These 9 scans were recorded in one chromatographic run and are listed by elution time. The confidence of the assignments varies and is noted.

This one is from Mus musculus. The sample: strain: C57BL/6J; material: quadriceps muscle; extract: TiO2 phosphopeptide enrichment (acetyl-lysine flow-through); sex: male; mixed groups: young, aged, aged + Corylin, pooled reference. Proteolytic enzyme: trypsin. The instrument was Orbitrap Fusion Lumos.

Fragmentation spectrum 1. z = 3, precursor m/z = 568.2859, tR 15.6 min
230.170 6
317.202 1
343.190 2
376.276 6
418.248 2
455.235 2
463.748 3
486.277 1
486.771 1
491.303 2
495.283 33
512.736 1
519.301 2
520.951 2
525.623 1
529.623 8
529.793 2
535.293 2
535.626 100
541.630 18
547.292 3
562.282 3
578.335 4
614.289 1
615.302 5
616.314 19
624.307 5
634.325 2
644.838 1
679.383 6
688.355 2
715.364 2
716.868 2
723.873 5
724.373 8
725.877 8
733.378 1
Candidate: [TMT6plex]-STES[Phospho]PGRTSDK[TMT6plex], very high
Chemical formula: C61[13C]8H118N17[15N]2O28P; Monoisotopic mass: 1701.8340 Da; Precursor error: +1.1 ppm; Bonds covered: 8 of 10; Observed mass: 1701.836 Da; Order not fixed by the main ion series: P5-R7
Interpreted peaks: 535.626 precursor-H3PO4+++; 495.283 y7++; 616.314 b4-H3PO4; 376.276 y1; 230.170 cleaved tag; 679.383 y4; 615.302 b10-H3PO4++; 578.335 y3; 547.292 b3; 463.748 b7-H3PO4++; 562.282 precursor-H2O+++; 418.248 b2; 529.793 y8-H3PO4++; 519.301 a3; 491.303 y2; 486.771 y7-NH3++; 614.289 int(PGRTSD); 486.277 y7-H2O++; 512.736 b7++; 644.838 y10-H3PO4++; 317.202 b1

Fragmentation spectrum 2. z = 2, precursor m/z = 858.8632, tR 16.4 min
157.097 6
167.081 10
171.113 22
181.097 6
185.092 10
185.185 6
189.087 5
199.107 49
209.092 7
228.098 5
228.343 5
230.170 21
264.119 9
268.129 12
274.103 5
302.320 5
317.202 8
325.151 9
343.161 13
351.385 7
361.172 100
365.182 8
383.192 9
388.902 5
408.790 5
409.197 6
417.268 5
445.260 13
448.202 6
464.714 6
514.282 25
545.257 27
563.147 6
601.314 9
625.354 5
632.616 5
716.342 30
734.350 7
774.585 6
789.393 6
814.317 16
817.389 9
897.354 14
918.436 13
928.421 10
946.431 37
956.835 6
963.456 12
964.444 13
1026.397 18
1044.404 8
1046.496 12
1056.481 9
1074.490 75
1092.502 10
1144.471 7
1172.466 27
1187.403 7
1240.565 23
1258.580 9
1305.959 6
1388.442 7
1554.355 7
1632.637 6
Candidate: [TMT6plex]-SQS[Phospho]SDTEQPSPTSG, high / [TMT6plex]-SQSS[Phospho]DTEQPSPTSG, very low
The peaks do not settle the modification site.
Chemical formula: C62[13C]4H107N17[15N]O33P; Monoisotopic mass: 1715.7090 Da; Precursor error: +1.7 ppm; Bonds covered: 8 of 13; Observed mass: 1715.712 Da; Order not fixed by the main ion series: S3-D5, T6-E7, T12-G14
Interpreted peaks, taking the likeliest candidate: 361.172 y4; 1074.490 b8-H3PO4; 199.107 int(PT); 946.431 b7-H3PO4; 716.342 b5-H3PO4; 1172.466 b8; 545.257 y6; 514.282 b3-H3PO4; 171.113 int(PT-CO); 230.170 cleaved tag; 1026.397 b7-H2O; 814.317 b5; 897.354 b6-H2O; 343.161 y4-H2O; 445.260 b2; 167.081 int(PS-H2O); 185.092 int(PS); 817.389 b6-H3PO4; 601.314 b4-H3PO4; 264.119 y3; 1258.580 b10-H3PO4; 383.192 int(PSPT); 317.202 b1; 1044.404 b7; 1144.471 a8; 181.097 int(PT-H2O); 448.202 y5; 157.097 int(PS-CO); 189.087 int(TS); 417.268 a2

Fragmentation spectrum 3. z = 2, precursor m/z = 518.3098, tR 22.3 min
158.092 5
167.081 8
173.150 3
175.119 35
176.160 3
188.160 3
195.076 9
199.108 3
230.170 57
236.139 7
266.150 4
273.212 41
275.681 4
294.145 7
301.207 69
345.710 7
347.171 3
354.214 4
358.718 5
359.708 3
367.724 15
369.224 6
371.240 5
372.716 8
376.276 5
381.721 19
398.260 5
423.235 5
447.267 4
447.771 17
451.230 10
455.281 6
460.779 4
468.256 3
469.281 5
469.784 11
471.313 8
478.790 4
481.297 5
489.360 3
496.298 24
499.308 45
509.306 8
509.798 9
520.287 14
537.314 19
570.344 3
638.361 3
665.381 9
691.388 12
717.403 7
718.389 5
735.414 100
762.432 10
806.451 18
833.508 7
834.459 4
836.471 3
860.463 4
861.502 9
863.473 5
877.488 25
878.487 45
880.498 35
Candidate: [TMT6plex]-APTPS[Dehydrated]PVR, high
Chemical formula: C44[13C]4H79N12[15N]O12; Monoisotopic mass: 1034.6076 Da; Precursor error: -2.4 ppm; Bonds covered: 6 of 7; Observed mass: 1034.605 Da; Order not fixed by the main ion series: P4-S5
Interpreted peaks: 735.414 y7; 301.207 b1; 230.170 cleaved tag; 499.308 b3; 273.212 a1; 175.119 y1; 537.314 y5; 520.287 y5-NH3; 762.432 b6; 665.381 b5; 509.798 precursor-NH3++; 861.502 b7; 167.081 int(PS[Dehydrated]); 509.306 precursor-H2O++; 471.313 a3; 833.508 a7; 717.403 y7-H2O; 481.297 b3-H2O; 423.235 y4-NH3; 398.260 b2; 718.389 y7-NH3; 371.240 y3; 158.092 y1-NH3; 354.214 y3-NH3; 266.150 int(S[Dehydrated]PV); 638.361 y6; 199.108 int(PT)

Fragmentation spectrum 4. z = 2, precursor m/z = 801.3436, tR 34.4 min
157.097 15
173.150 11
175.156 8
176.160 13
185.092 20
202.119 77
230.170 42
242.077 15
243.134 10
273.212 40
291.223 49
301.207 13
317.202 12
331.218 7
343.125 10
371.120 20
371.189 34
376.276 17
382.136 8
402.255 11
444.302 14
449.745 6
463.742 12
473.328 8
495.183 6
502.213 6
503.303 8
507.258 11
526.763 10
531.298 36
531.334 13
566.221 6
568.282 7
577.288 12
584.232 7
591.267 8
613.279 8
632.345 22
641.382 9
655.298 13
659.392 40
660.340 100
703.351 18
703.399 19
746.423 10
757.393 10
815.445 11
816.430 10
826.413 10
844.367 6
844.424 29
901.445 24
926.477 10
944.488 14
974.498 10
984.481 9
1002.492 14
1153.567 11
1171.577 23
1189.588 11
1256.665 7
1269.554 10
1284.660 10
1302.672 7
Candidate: [TMT6plex]-ATEEPSGTGS[Phospho]DEL, very high
Chemical formula: C59[13C]4H102N14[15N]O31P; Monoisotopic mass: 1600.6708 Da; Precursor error: +1.1 ppm; Bonds covered: 8 of 12; Observed mass: 1600.673 Da; Order not fixed by the main ion series: G9-L13
Interpreted peaks: 660.340 b4; 230.170 cleaved tag; 273.212 a1; 531.298 b3; 844.424 b6; 901.445 b7; 632.345 a4; 1002.492 b8; 301.207 b1; 402.255 b2; 816.430 a6; 826.413 b6-H2O; 974.498 a8; 243.134 y2-H2O; 757.393 b5; 984.481 b8-H2O; 503.303 a3; 844.367 y9-H3PO4; 502.213 y5-H3PO4

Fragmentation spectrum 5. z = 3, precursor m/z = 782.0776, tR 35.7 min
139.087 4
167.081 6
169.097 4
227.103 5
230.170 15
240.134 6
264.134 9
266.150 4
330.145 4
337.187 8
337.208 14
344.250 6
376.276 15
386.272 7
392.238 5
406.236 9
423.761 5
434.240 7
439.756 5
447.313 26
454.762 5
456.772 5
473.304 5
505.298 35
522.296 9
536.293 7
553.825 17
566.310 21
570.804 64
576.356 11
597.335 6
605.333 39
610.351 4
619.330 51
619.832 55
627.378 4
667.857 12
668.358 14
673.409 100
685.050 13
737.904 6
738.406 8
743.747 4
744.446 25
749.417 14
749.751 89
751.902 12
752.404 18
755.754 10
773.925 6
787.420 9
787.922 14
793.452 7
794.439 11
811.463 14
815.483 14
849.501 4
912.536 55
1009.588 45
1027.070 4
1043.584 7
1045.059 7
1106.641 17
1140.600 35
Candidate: [TMT6plex]-RSPGPSPYS[Phospho]PPPAAPEAK[TMT6plex], very high
Chemical formula: C97[13C]8H165N24[15N]2O32P; Monoisotopic mass: 2343.2030 Da; Precursor error: +3.4 ppm; Bonds covered: 15 of 17; Observed mass: 2343.211 Da; Order not fixed by the main ion series: P3-G4, P5-S6
Interpreted peaks: 673.409 y4; 570.804 b9-H3PO4++; 619.832 b10-H3PO4++ isotope; 912.536 y7; 619.330 b10-H3PO4++; 1009.588 y8; 1140.600 b9-H3PO4; 505.298 y8++; 447.313 y2; 744.446 y5; 752.404 b13-H3PO4++ isotope; 553.825 y9++; 1106.641 y9; 230.170 cleaved tag; 376.276 y1; 668.358 b11-H3PO4++ isotope; 337.208 y4++; 811.463 b6; 815.483 y6; 749.417 precursor-H3PO4+++; 787.922 b14-H3PO4++ isotope; 751.902 b13-H3PO4++; 667.857 b11-H3PO4++; 794.439 b6-NH3; 576.356 y3; 406.236 b6++; 787.420 b14-H3PO4++; 337.187 int(PPAA); 386.272 b1; 793.452 b6-H2O; 536.293 b8++; 434.240 int(PPPAA); 240.134 int(PAA); 227.103 int(PE); 473.304 b2; 456.772 y7++; 454.762 b7++; 627.378 b4; 266.150 int(PPA); 610.351 b4-NH3; 169.097 int(PA)

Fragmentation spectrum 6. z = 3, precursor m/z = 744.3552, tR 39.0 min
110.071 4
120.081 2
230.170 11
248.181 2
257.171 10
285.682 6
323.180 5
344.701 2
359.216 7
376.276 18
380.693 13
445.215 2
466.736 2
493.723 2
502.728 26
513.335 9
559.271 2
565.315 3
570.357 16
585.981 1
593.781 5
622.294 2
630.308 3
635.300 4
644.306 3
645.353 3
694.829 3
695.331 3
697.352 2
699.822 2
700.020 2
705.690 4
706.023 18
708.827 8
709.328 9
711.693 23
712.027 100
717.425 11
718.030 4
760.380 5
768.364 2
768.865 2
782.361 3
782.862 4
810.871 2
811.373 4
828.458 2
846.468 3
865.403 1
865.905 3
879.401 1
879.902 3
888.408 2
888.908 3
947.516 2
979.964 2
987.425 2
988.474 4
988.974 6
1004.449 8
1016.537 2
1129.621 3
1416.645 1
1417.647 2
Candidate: [TMT6plex]-SRGDDEDIS[Phospho]TEFGHK[TMT6plex], very high
Chemical formula: C85[13C]8H146N23[15N]2O36P; Monoisotopic mass: 2230.0309 Da; Precursor error: +5.8 ppm; Bonds covered: 11 of 14; Observed mass: 2230.044 Da; Order not fixed by the main ion series: S1-D4
Interpreted peaks: 502.728 b7++; 711.693 precursor-H3PO4+++; 376.276 y1; 570.357 y3; 380.693 b5++; 717.425 y4; 230.170 cleaved tag; 257.171 y2++; 709.328 b11-H3PO4++ isotope; 513.335 y2; 1004.449 b7; 708.827 b11-H3PO4++; 359.216 y4++; 285.682 y3++; 323.180 b4++; 760.380 b5; 593.781 b9-H3PO4++; 110.071 H immonium; 811.373 b13-H3PO4++ isotope; 782.862 b12-H3PO4++ isotope; 846.468 y5; 1129.621 y8-H3PO4; 644.306 b10-H3PO4++; 645.353 b4; 879.902 b14-H3PO4++ isotope; 565.315 y8-H3PO4++; 782.361 b12-H3PO4++; 559.271 b8++; 1016.537 y7-H3PO4; 987.425 b7-NH3; 445.215 b6++; 810.871 b13-H3PO4++; 1417.647 b11-H3PO4 isotope; 493.723 b7-H2O++; 947.516 y6; 120.081 F immonium; 828.458 y5-H2O; 1416.645 b11-H3PO4; 879.401 b14-H3PO4++

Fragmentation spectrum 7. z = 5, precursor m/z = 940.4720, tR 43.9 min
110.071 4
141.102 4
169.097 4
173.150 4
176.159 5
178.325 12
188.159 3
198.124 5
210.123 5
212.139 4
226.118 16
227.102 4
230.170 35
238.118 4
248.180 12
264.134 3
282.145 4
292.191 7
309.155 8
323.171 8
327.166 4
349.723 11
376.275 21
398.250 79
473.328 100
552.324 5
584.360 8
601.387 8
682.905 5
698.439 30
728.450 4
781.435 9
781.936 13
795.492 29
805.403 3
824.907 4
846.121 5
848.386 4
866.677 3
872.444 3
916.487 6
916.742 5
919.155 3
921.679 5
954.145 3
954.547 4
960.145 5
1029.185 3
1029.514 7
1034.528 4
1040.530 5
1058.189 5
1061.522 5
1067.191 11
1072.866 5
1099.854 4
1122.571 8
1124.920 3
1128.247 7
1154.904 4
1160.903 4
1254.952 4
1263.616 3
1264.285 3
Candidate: [TMT6plex]-GLGTGLPERPRES[Phospho]PQLHERETPQPEGGPPSPAGT[Phospho]PPQPK[TMT6plex] via the M+1 peak, very low / [TMT6plex]-GLGTGLPERPRES[Phospho]PQLHERETPQPEGGPPS[Phospho]PAGTPPQPK[TMT6plex] via the M+1 peak, very low / [TMT6plex]-GLGTGLPERPRES[Phospho]PQLHERET[Phospho]PQPEGGPPSPAGTPPQPK[TMT6plex] via the M+1 peak, very low
The peaks do not settle the modification site.
Observed mass: 4697.324 Da (M+1 peak)
Interpreted peaks, taking the likeliest candidate: 473.328 y2; 398.250 y5++; 230.170 cleaved tag; 698.439 y4; 795.492 y5; 376.275 y1; 226.118 int(PQ); 781.936 b13-H3PO4++ isotope; 349.723 y4++; 781.435 b13-H3PO4++; 323.171 int(PQP); 309.155 int(GGPP); 584.360 y3-NH3; 601.387 y3; 198.124 int(PQ-CO); 552.324 y9-H3PO4++; 110.071 H immonium; 227.102 int(PE); 141.102 int(PA-CO); 282.145 int(PPS); 327.166 int(TPQ); 169.097 int(PA); 954.547 b8; 728.450 b6; 264.134 int(PPS-H2O)

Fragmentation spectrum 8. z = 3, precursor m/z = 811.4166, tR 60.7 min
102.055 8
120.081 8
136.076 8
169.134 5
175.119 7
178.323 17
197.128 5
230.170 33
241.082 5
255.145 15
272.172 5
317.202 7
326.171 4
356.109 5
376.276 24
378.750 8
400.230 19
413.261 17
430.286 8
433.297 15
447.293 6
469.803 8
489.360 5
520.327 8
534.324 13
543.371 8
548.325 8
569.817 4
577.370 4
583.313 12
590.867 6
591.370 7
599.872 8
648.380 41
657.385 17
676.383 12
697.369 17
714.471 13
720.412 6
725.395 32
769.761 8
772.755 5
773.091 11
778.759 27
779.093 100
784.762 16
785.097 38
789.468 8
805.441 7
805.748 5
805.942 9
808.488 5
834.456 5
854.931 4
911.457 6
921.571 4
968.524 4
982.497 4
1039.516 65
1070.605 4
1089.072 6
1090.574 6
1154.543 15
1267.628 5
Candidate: [TMT6plex]-SLLGRS[Phospho]LELN[Deamidated]GAGEPVEGAPR, high
Chemical formula: C98[13C]4H172N28[15N]O37P; Monoisotopic mass: 2431.2311 Da; Precursor error: -1.3 ppm; Bonds covered: 13 of 20; Observed mass: 2431.228 Da; Order not fixed by the main ion series: G4-R5, S6-E8, G13-E14, P15-E17, G18-A19
Interpreted peaks: 1039.516 y11; 648.380 b10-H3PO4++; 230.170 cleaved tag; 725.395 y7; 778.759 precursor-H3PO4+++; 400.230 y4; 697.369 b10++; 413.261 b6-H3PO4++; 1154.543 y12; 255.145 y2-NH3; 534.324 b8-H3PO4++; 583.313 b8++; 805.942 b14-H3PO4++ isotope; 469.803 b7-H3PO4++; 102.055 E immonium; 378.750 b5++; 543.371 b3; 430.286 b2; 591.370 b9-H3PO4++ isotope; 317.202 b1; 175.119 y1; 805.441 b14-H3PO4++; 590.867 b9-H3PO4++; 911.457 y9; 272.172 y2; 805.748 precursor-NH3+++; 197.128 int(PV); 169.134 int(PV-CO); 1267.628 y13; 326.171 int(EPV); 982.497 y10

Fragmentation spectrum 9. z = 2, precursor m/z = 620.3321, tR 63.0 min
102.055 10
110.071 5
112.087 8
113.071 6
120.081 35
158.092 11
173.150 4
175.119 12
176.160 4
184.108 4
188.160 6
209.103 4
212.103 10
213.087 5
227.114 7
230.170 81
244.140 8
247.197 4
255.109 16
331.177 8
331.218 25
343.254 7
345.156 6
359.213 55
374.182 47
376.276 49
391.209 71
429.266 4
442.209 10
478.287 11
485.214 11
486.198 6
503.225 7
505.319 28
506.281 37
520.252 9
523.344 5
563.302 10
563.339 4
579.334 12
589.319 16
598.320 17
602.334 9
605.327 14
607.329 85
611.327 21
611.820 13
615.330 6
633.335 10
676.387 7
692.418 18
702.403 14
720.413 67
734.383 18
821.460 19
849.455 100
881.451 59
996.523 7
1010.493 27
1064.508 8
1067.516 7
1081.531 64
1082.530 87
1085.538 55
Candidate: [TMT6plex]-EFTLEFS[Dehydrated]R, high
Chemical formula: C55[13C]4H87N12[15N]O16; Monoisotopic mass: 1238.6498 Da; Precursor error: -0.1 ppm; Bonds covered: 7 of 7; Observed mass: 1238.650 Da; Order not fixed by the main ion series: none
Interpreted peaks: 849.455 b5; 607.329 b3; 230.170 cleaved tag; 391.209 y3; 720.413 b4; 881.451 y7; 359.213 b1; 374.182 y3-NH3; 506.281 b2; 120.081 F immonium; 331.218 a1; 611.327 precursor-H2O++; 821.460 a5; 734.383 y6; 692.418 a4; 589.319 b3-H2O; 702.403 b4-H2O; 611.820 precursor-NH3++; 175.119 y1; 579.334 a3; 158.092 y1-NH3; 478.287 a2; 633.335 y5; 102.055 E immonium; 520.252 y4; 244.140 y2; 112.087 R-NH3 immonium; 503.225 y4-NH3; 996.523 b6; 227.114 y2-NH3; 615.330 y5-H2O